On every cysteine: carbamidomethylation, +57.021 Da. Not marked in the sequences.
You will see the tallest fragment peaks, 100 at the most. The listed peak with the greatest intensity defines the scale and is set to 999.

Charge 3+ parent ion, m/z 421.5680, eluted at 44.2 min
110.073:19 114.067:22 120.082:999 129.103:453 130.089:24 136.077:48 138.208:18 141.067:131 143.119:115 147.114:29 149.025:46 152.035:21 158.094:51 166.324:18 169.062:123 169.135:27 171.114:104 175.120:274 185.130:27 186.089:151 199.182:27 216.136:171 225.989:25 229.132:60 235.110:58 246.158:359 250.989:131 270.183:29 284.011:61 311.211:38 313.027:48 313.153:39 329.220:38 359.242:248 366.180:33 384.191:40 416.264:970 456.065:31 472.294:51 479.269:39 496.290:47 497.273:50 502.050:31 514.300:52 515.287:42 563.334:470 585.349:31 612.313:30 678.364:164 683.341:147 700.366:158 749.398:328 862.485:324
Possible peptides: {"[+42.0106]-VMKIADFGLAR": "very high"}
PTMs: acetylation on the N-terminus
Formula: C57H95N15O15S
Explained intensity: 68%
Order not fixed by the main ion series: V1-K3
Fragment annotation: 175.12 [y1], 246.16 [y2], 359.24 [y3], 416.26 [y4], 563.33 [y5], 678.36 [y6], 749.40 [y7], 862.49 [y8], 585.35 [b5], 700.37 [b6], 158.09 [y1-17], 229.13 [y2-17], 683.34 [b6-17], 143.12 [int GL-28], 171.11 [int GL], 185.13 [int IA], 120.08 [immonium F]

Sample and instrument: This one is from Homo sapiens. Fragmentation: HCD.